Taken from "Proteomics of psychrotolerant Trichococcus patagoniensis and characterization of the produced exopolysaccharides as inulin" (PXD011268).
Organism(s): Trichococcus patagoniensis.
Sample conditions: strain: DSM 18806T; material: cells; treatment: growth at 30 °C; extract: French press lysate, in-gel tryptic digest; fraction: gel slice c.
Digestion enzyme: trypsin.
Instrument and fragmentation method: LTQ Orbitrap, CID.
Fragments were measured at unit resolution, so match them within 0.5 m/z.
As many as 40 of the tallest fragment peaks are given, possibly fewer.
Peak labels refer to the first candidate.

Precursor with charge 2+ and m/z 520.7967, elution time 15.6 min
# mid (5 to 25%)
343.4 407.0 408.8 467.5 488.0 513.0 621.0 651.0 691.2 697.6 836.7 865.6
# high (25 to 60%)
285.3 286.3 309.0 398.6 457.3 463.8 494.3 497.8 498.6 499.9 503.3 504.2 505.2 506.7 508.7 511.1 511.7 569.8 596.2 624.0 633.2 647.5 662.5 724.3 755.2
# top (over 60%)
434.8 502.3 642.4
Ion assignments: 642.4: y5; 755.2: y6; 434.8: y7++; 511.7: prec-H2O++
Candidates: {"TAILNQPQR": "high, 95%"}
Formula: C44H77N15O14
Theoretical neutral mass: 1039.5774 Da
Precursor mass error: +1.3 ppm
Source protein: Phosphoglycerate dehydrogenase-like enzyme (C8U37_10180, A0A2T5IQY6)
Protein positions: 117-125
Organism: Trichococcus patagoniensis
Measured neutral mass: 1039.579 Da
Stretches of unproven order: T1-A2, N5-R9